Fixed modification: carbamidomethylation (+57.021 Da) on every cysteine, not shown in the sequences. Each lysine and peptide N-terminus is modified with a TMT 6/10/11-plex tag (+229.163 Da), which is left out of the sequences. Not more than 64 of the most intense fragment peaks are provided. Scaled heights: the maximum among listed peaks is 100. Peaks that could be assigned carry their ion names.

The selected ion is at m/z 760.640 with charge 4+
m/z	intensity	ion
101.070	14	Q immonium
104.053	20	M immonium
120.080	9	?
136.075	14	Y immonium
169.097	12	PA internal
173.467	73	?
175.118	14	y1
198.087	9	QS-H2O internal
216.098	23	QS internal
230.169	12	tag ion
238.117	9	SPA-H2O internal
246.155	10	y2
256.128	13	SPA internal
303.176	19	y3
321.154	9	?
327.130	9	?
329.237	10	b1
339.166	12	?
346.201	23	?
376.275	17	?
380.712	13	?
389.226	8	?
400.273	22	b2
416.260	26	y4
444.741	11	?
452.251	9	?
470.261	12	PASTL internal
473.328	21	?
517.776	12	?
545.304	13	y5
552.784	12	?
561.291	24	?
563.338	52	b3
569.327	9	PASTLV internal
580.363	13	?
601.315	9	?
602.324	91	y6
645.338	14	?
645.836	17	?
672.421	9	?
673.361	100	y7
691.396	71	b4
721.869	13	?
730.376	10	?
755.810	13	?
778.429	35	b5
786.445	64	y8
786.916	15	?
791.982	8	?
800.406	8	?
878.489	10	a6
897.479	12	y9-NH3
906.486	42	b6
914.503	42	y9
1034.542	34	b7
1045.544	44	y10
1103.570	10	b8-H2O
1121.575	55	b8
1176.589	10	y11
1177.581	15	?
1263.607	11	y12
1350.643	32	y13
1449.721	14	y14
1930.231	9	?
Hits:
1. VAYQSQQSPASTLVSSMMQLAGEIGAR (very strong)
Chemical formula: C126[13C]4H216N35[15N]O43S2
Monoisotopic mass: 3038.5368 Da
Share of listed intensity explained: 71%
Bond coverage: 22 of 26
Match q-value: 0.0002
Protein's organism: Chaetomium thermophilum
Precursor neutral mass: 3038.531 Da
Order not fixed by the main ion series: P9-L13

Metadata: This sample is of Thermochaetoides thermophila origin. Sample details: strain: CGMCC 3.17990; material: mycelium; medium: CCM medium; time: 3 days growth; temperature: 30, 50 and 55 °C mixed in one TMT set; fraction: 15. Digestion protease: trypsin. Fragment spectra were generated by HCD and measured on Q Exactive Plus.